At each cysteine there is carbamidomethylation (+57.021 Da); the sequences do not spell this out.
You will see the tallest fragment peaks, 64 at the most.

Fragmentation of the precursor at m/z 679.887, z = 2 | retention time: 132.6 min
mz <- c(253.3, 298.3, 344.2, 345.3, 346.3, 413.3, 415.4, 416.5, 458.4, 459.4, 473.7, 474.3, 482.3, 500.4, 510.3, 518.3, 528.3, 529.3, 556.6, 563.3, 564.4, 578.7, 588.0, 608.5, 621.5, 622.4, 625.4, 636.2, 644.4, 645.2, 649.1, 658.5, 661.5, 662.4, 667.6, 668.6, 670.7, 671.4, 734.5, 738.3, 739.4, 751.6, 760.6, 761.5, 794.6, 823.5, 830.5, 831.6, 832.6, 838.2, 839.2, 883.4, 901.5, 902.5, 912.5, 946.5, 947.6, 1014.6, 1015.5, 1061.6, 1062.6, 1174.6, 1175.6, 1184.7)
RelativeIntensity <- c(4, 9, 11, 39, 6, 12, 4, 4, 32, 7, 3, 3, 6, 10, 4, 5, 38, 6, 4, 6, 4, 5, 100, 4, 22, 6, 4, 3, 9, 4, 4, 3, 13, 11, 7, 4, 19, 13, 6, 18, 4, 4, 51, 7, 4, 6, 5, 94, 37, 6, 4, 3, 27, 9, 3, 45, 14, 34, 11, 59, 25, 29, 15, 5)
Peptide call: ALLDDPLYIGLR - 99%
Molecular formula: C63H103N15O18
Intensity explained: 77%
Backbone bonds with an ion: 10 of 11
Neutral mass: 1357.759 Da
Order not fixed by the main ion series: G10-L11
Marked peaks: y(10)++ = 588.0, y(7) = 831.6, y(9) = 1061.6, y(8) = 946.5, y(3) = 345.3, b(5) = 528.3, y(7) isotope = 832.6, b(9) = 1014.6, y(4) = 458.4, y(10) = 1174.6, b(8) = 901.5, y(9) isotope = 1062.6, y(5) = 621.5, precursor-H2O++ = 670.7, b(7) = 738.3, y(10) isotope = 1175.6, y(8) isotope = 947.6, b(4) = 413.3, b(9) isotope = 1015.5, a(5) = 500.4, b(8) isotope = 902.5, b(3) = 298.3, y(11)++ = 644.4, y(4) isotope = 459.4, y(5) isotope = 622.4, y(6) = 734.5, b(5) isotope = 529.3, b(11) = 1184.7, b(7) isotope = 739.4, b(5)-H2O = 510.3, b(6) = 625.4, b(8)-H2O = 883.4

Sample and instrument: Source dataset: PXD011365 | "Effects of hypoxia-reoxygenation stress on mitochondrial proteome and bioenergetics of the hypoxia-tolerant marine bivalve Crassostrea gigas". Species sampled: Magallana gigas. Proteolytic enzyme: trypsin. Fragmented by CID. The fragment scans are low resolution (about ±0.5 m/z).